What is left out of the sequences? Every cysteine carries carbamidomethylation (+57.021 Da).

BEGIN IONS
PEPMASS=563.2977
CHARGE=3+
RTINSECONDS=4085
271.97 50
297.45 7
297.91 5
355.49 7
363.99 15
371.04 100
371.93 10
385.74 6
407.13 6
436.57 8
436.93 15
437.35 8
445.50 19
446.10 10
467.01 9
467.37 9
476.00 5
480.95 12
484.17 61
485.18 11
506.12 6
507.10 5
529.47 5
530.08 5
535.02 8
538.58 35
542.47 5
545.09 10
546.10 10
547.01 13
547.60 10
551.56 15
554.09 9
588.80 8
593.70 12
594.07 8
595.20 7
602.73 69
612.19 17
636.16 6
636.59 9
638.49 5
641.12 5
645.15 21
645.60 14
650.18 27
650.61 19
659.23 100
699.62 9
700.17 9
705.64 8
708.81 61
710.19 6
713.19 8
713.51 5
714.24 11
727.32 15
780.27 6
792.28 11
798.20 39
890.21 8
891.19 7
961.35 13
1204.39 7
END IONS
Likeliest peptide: LFVHDSVYDQLVPR [99%]
PTMs: none; Theoretical neutral mass: 1686.8730 Da; Explained intensity: 68%; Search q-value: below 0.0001
Annotated peaks: 371.04 y3+, 659.23 b11++, 602.73 b10++, 708.81 b12++, 484.17 y4+, 271.97 y2+, 798.20 b7+, 538.58 b9++ or y9++, 650.18 b11-H2O++, 445.50 y7++, 612.19 y5+ or b5+, 363.99 y6++, 727.32 y6+, 961.35 b8+, 480.95 b8++, 593.70 b10-H2O++, 485.18 y4+ iso1, 714.24 y12++, 371.93 y3+ iso1, 700.17 b12-NH3++ or b12-H2O++, 890.21 y7+, 436.57 y7-H2O++, 1204.39 b10+, 710.19 y6-NH3+, 780.27 b7-H2O+

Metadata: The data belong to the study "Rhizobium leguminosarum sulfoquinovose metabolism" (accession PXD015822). The sample was sourced from Rhizobium cf. leguminosarum. For digestion, trypsin was used. Recorded with CID fragmentation (instrument: LTQ Orbitrap Elite). The fragment scans are low resolution (about ±0.5 m/z).